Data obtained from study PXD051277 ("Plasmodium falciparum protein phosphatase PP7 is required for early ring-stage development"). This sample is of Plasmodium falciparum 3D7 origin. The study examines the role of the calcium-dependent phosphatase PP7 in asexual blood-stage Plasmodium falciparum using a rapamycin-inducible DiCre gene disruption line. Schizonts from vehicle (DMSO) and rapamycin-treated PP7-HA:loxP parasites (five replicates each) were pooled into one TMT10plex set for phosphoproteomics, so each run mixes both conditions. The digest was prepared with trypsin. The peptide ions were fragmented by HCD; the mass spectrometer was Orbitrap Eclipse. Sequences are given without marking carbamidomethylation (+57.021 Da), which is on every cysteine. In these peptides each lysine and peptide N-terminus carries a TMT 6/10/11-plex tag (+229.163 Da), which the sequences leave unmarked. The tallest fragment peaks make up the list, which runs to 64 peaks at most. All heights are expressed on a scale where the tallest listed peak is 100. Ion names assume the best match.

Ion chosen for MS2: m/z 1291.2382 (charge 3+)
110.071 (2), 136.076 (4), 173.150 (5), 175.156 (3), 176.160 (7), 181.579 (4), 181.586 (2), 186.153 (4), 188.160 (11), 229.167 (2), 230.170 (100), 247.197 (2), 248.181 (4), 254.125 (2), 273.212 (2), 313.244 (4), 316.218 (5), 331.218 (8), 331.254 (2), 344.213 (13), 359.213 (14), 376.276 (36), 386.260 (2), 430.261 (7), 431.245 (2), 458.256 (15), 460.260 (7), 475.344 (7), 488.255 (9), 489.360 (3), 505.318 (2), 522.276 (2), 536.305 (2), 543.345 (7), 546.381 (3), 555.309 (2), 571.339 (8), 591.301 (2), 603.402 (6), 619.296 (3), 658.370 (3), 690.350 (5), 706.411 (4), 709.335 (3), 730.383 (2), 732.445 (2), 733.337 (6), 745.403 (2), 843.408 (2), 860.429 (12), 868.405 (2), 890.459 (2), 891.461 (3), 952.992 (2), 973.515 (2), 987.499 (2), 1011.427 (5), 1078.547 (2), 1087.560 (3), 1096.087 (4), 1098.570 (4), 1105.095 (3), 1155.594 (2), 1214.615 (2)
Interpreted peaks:
whole tag	230.170
y1	376.276
b2	458.256
b1	344.213
b6	860.429
b3	571.339
a2	430.261
y2	475.344
a3	543.345
y3	603.402
a1	316.218
b4	658.370
b8	1087.560
b7	973.515
b6-NH3	843.408
b5	745.403
y4	732.445
Ranking:
- NNISSDINTKNEDS[Phospho]IS[Phospho]INS[Phospho]S[Phospho]NNEQVK [25%]
- NNISSDINT[Phospho]KNEDS[Phospho]ISINS[Phospho]S[Phospho]NNEQVK [20%]
- NNISSDINT[Phospho]KNEDSIS[Phospho]INS[Phospho]S[Phospho]NNEQVK [15%]
- NNISSDINT[Phospho]KNEDS[Phospho]IS[Phospho]INS[Phospho]SNNEQVK [10%]
- something unlisted [30%]
Observed mass: 3870.693 Da